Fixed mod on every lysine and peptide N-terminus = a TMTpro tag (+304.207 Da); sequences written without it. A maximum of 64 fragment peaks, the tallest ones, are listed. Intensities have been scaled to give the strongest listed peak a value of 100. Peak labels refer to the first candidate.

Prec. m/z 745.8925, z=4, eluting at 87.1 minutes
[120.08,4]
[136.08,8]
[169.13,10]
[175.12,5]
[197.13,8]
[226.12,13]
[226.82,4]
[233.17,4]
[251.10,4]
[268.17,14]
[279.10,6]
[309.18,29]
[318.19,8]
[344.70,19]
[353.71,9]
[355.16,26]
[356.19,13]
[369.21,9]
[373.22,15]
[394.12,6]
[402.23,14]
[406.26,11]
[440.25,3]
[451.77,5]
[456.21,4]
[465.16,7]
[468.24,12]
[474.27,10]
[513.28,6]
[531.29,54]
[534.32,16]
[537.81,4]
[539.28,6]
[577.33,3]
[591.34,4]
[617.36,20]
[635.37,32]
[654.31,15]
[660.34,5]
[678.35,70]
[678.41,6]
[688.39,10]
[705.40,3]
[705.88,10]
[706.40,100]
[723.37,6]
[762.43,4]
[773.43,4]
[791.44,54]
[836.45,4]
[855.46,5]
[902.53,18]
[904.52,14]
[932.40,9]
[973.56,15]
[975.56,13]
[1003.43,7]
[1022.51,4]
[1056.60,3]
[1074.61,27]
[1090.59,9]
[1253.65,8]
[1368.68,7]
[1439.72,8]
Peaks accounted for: 175.12 = y1 +R, 373.22 = y3 +PT, 474.27 = y4 +T, 531.29 = y5 +G, 678.35 = y6 +F, 791.44 = y7 +I, 904.52 = y8 +I, 975.56 = y9 +A, 1090.59 = y10 +D, 1253.65 = y11 +Y, 1368.68 = y12 +D, 1439.72 = y13 +A, 406.26 = b1 +T, 534.32 = b2 +Q, 635.37 = b3 +T, 706.40 = b4 +A, 902.53 = b6 +PV, 973.56 = b7 +A, 1074.61 = b8 +T, 356.19 = y3-17, 513.28 = y5-18, 660.34 = y6-18, 773.43 = y7-18, 617.36 = b3-18, 688.39 = b4-18, 1056.60 = b8-18, 678.41 = a4, 169.13 = int(PV-28), 197.13 = int(PV), 226.12 = int(PQ), 251.10 = int(DY-28), 268.17 = int(APV), 279.10 = int(DY), 355.16 = int(PQE), 369.21 = int(TAPV), 394.12 = int(DYD), 456.21 = int(TPQE), 465.16 = int(ADYD), 468.24 = int(PQEL), 539.28 = int(PQELA), 654.31 = int(PQELAD), 120.08 = imm(F), 136.08 = imm(Y)
Ranking:
1. TQTAPVATPQELADYDAIIFGTPTR (0.99)
Chemical formula: C127[13C]7H211N31[15N]2O43; Bonds covered: 19 of 24; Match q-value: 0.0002; Residues the ladder does not order: P5-V6, P9-L12, P23-T24

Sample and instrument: The digest was prepared with trypsin. Instrument for these spectra: Orbitrap Fusion Lumos.